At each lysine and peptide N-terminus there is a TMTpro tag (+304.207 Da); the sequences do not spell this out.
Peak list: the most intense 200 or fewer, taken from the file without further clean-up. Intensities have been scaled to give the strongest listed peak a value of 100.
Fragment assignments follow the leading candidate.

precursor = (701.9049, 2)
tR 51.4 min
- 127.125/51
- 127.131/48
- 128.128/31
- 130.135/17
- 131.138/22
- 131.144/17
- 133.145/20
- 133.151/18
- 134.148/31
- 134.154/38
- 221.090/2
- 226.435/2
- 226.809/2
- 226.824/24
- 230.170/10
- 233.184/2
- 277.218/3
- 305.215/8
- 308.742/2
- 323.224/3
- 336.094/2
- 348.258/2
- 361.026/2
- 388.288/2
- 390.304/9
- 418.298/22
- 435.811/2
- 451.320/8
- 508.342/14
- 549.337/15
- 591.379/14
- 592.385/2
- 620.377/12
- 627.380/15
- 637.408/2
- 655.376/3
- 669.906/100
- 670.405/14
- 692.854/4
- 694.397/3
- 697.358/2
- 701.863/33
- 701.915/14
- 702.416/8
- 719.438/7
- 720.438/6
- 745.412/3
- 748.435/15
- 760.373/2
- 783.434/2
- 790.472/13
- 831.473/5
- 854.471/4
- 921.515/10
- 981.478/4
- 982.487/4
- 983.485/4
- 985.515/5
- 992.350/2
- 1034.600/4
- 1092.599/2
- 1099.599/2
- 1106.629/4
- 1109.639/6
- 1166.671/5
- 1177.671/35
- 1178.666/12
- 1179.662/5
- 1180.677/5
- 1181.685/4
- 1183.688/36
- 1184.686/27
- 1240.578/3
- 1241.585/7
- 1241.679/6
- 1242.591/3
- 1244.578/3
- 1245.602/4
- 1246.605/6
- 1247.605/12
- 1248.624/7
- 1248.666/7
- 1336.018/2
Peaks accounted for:
  451.320 y1+
  508.342 y2+
  655.376 y3+
  783.434 y4+
  854.471 y5+
  985.515 y6+
  418.298 b1+
  549.337 b2+
  620.377 b3+
  748.435 b4+
  591.379 y3-CH4SO+
  719.438 y4-CH4SO+
  790.472 y5-CH4SO+
  921.515 y6-CH4SO+
  831.473 b5-CH4SO+
  390.304 a1+
  720.438 a4+
  669.906 precursor-CH4SO++
  305.215 tag ion
  127.125 reporter ion
  127.131 reporter ion
  128.128 reporter ion
  130.135 reporter ion
  131.138 reporter ion
  131.144 reporter ion
  133.145 reporter ion
  133.151 reporter ion
  134.148 reporter ion
  134.154 reporter ion
  592.385 y3-CH4SO+ 13C
  670.405 precursor-CH4SO++ 13C
Rank 1: LMAQM(ox)GK
P(correct): 99%
Other candidates: none close
PTMs: oxidation on M5
Formula: C48[13C]14H109N11[15N]4O16S2
Intensity explained: 61%
Backbone bonds with an ion: 6 of 6
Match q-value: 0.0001
Protein match: Chaperone protein HtpG (htpG, P61184)
Location: 546-552
Taxon: Bdellovibrio bacteriovorus

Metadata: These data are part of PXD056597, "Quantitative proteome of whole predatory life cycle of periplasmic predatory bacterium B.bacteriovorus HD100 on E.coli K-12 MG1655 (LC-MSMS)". Sample source (organism): Bdellovibrio bacteriovorus HD100. Conditions of this sample: strain: HD100 and K-12 MG1655; material: cell pellet; genotype: wild type; medium: Ca/HEPES buffer. Cleavage enzyme: trypsin. Mass spectrometer: Orbitrap Fusion Lumos.